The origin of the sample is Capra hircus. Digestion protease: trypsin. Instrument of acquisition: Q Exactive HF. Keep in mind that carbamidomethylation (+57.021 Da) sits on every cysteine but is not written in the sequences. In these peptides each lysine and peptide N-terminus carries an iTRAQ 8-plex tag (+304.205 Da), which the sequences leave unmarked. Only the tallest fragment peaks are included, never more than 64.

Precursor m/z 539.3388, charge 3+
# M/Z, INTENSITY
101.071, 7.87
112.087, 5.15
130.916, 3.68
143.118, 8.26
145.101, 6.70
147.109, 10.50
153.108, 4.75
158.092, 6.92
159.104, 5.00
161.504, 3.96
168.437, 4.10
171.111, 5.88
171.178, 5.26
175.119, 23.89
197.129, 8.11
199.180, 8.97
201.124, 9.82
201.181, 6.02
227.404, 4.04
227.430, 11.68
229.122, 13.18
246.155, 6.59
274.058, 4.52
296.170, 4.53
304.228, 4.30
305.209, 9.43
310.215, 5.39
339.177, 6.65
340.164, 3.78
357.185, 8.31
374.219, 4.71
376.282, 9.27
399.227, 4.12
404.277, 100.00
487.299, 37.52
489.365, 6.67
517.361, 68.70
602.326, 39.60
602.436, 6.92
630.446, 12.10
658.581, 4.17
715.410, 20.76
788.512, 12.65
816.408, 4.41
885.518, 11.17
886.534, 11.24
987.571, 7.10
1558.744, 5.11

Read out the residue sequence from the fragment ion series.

With a charge of 3+, the precursor at m/z 539.3388 amounts to 1614.995 Da as a neutral molecule.

y ladder from the C-terminus, baseline water + proton = 19.018:
y1 175.119: +156.101 = R
y2 246.155: +71.036 = A
y3 374.219: +128.064 = Q
y4 487.299: +113.080 = L/I
y5 602.326: +115.027 = D
y6 715.410: +113.084 = L/I
y8 885.518: +170.108 = a gap that could be A + V, or G + L/I
Step from the final y ion to the whole peptide (MH+): 730.48 = residues left unassigned

b series, read from the N-terminus, starting from a proton (1.007):
b1 404.277: +403.270 = V with the terminal +304.21
b2 517.361: +113.084 = L/I
b3 630.446: +113.085 = L/I
b5 788.512: +158.066 = a gap that could be A + S, or G + T

Across the two ladders, b 630.446 to the complement of y 885.518: 101.05 = T
Across the two ladders, b 788.512 to the complement of y 885.518: 57.02 = G
Across the two ladders, b 788.512 to the complement of y 715.410: 113.09 = L/I

Peptide matched to the spectrum: VLLTGLLDLQAR, computed mass 1614.998 Da. The ladders do not distinguish L from I.

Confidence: very strong, 99%
Identified fragments: 175.119 y(1) | 246.155 y(2) | 374.219 y(3) | 487.299 y(4) | 602.326 y(5) | 715.410 y(6) | 885.518 y(8) | 404.277 b(1) | 517.361 b(2) | 630.446 b(3) | 788.512 b(5) | 158.092 y(1)-NH3 | 357.185 y(3)-NH3 | 376.282 a(1) | 489.365 a(2) | 143.118 internal-GL-CO | 171.111 internal-GL | 399.227 internal-GLLD | 101.071 Imm-Q | 112.087 Imm-R-NH3